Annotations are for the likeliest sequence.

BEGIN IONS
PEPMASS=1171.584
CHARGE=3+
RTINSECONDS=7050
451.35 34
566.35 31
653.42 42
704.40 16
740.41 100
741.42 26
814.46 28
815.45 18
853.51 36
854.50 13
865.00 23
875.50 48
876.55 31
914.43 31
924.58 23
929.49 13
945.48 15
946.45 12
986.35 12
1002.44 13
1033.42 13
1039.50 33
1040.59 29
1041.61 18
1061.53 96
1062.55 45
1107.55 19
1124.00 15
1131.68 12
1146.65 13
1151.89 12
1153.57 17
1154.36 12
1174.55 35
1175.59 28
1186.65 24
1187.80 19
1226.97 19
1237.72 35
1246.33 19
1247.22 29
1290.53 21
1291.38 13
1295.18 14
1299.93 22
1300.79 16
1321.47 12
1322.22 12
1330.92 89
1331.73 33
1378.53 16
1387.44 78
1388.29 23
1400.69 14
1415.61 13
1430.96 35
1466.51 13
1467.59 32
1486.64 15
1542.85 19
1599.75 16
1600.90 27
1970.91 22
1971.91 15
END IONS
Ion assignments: 451.35 y1 +K(+304.21), 566.35 y2 +D, 653.42 y3 +S, 740.41 y4 +S, 853.51 y5 +L, 924.58 y6 +A, 1039.50 y7 +D, 1186.65 y8 +F, 1542.85 y11 +DQL, 1226.97 y19^2, 914.43 b5, 1061.53 b6 +F, 1174.55 b7 +L, 1400.69 b9 +PE, 865.00 b12^2 +EQA, 929.49 b13^2 +E, 1970.91 b14 +I, 986.35 b14^2, 1107.55 b16^2 +DQ, 1237.72 b18^2 +LF, 1295.18 b19^2 +D, 1330.92 b20^2 +A, 1387.44 b21^2 +L, 1430.96 b22^2 +S, 1146.65 a7, 741.42 y4 isotope, 854.50 y5 isotope, 1062.55 b6 isotope, 1175.59 b7 isotope, 1187.80 y8 isotope, 1971.91 b14 isotope
Potential peptides:
* (+304.21)-SFC(+57.02)SQFLPEEQAEIDQLFDALSSDK(+304.21): 99%
Mods: a TMTpro tag on the N-terminus, carbamidomethylation on C3 and a TMTpro tag on K25; Monoisotopic mass: 3511.7314 Da; Intensity explained: 62%; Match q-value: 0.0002; Source protein: MTOR-associated protein MEAK7 (MEAK7, Q6P9B6); Protein positions: 11-35; Measured neutral mass: 3511.730 Da

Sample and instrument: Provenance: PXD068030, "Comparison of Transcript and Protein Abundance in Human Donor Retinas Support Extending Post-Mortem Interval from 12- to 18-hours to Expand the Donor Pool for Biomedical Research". The analysed material came from Homo sapiens. Experimental condition: material: retina (macular punch inferior to fovea); mixed in multiplex: post-mortem interval 12 h and 18 h, 7 donors; fraction: high pH fraction 27% acetonitrile. Peptides were produced with trypsin as the protease. The peptide ions were fragmented by CID; the mass spectrometer was Orbitrap Eclipse. MS2 resolution: low (0.5 m/z tolerance).